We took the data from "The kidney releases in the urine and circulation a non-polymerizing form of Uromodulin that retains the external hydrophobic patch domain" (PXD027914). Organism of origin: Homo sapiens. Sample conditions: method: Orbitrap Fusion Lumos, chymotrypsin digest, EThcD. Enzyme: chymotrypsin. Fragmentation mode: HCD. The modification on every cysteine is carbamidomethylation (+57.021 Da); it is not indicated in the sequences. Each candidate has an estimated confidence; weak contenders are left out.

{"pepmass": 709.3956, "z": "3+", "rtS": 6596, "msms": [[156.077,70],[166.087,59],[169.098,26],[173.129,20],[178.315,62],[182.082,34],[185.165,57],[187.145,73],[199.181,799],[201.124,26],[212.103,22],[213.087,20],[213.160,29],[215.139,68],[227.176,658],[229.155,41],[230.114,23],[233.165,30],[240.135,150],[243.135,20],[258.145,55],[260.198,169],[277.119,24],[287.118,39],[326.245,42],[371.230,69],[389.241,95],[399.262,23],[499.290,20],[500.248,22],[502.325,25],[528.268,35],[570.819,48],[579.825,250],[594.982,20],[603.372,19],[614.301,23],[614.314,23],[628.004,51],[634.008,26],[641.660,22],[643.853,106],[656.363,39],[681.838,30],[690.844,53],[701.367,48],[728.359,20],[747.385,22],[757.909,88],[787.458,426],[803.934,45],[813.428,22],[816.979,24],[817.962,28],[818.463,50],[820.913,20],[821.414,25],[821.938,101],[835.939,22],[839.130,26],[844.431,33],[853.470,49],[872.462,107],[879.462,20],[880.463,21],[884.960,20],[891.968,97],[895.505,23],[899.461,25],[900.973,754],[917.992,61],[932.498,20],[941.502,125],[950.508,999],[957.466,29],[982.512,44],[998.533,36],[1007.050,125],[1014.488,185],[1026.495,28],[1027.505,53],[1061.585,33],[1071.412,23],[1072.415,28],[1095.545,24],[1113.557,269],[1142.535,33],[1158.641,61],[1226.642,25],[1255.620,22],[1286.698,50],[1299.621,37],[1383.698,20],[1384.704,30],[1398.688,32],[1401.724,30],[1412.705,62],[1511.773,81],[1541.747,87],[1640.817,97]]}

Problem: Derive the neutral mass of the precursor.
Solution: Evaluating 3 × (m/z − 1.00728) gives 2125.165 Da.

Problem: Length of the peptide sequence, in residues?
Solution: It contains 19 residues.

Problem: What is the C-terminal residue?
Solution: Leucine or isoleucine [L/I].

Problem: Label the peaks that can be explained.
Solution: 260.198 (y2+ +KL), 389.241 (y3+ +E), 502.325 (y4+ +I), 603.372 (y5+ +T), 787.458 (y7+ +PS), 1286.698 (y11+), 643.853 (y11++), 1401.724 (y12+ +D), 701.367 (y12++), 757.909 (y13++ +I), 821.938 (y14++ +Q), 872.462 (y15++ +T), 900.973 (y16++ +G), 950.508 (y17++ +V), 634.008 (y17+++), 1007.050 (y18++ +L), 227.176 (b2+ +LL), 326.245 (b3+ +V), 371.230 (y3-H2O+), 1384.704 (y12-NH3+), 813.428 (y14-NH3++), 891.968 (y16-H2O++), 941.502 (y17-H2O++), 998.533 (y18-NH3++), 803.934 (b15-H2O++), 199.181 (a2+), 185.165 (internal LV-CO), 187.145 (internal TI-CO), 212.103 (internal TQ-H2O), 213.087 (internal DP), 213.160 (internal LV), 215.139 (internal TI), 230.114 (internal TQ), 240.135 (internal EK-H2O), 243.135 (internal IE), 258.145 (internal EK), 500.248 (internal DLRD), 528.268 (internal PSTIE), 656.363 (internal PSTIEK)

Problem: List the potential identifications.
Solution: LLVGTQIDLRDDPSTIEKL
Estimated probability: 0.99